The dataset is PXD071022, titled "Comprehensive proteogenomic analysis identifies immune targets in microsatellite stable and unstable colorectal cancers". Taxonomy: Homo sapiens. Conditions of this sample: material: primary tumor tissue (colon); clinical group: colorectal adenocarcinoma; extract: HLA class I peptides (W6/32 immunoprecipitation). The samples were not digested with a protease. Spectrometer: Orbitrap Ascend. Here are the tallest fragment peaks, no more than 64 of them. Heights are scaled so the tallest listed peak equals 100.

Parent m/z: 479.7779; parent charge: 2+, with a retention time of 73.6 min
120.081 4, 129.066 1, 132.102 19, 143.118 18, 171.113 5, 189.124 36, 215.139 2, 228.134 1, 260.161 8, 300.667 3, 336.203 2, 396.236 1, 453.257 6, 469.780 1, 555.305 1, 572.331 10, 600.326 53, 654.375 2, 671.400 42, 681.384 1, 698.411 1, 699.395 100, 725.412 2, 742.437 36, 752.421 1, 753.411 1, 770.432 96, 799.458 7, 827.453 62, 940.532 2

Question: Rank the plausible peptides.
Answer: RPAAGFVAGL, 99%

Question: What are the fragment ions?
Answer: 132.102 -> y1, 189.124 -> y2, 260.161 -> y3, 396.236 -> b4, 453.257 -> b5, 600.326 -> b6, 300.667 -> b6++, 699.395 -> b7, 770.432 -> b8, 827.453 -> b9, 171.113 -> y2-H2O, 681.384 -> b7-H2O, 752.421 -> b8-H2O, 753.411 -> b8-NH3, 572.331 -> a6, 671.400 -> a7, 742.437 -> a8, 799.458 -> a9, 129.066 -> internal AG, 228.134 -> internal VAG, 120.081 -> immonium F

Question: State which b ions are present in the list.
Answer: b4, b5, b6, b7, b8 and b9.

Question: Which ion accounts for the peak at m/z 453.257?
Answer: m/z 453.257 is due to b5, that is, the first 5 residues (RPAAG), charge 1+.